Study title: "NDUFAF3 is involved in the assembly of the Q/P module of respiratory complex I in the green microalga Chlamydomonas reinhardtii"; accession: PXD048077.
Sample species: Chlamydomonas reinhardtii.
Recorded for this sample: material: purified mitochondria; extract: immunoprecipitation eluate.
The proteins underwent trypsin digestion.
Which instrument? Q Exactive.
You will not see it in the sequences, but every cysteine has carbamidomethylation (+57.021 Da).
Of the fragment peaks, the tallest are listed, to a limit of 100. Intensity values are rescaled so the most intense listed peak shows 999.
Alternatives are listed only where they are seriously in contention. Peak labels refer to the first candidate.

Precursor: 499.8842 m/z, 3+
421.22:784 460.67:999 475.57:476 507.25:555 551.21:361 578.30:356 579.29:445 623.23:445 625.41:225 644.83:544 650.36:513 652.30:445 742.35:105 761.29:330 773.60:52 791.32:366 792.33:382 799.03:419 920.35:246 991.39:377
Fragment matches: y(5) (507.25), y(6) (578.30), b(6) (623.23), b(8) (791.32), b(9) (920.35), b(10) (991.39)
Leading candidate: DLSPDAPAEASTSGR + an aluminium ion in place of three protons (+23.958 Da) (site open)
Conf.: 0.40
Lower-ranked matches: none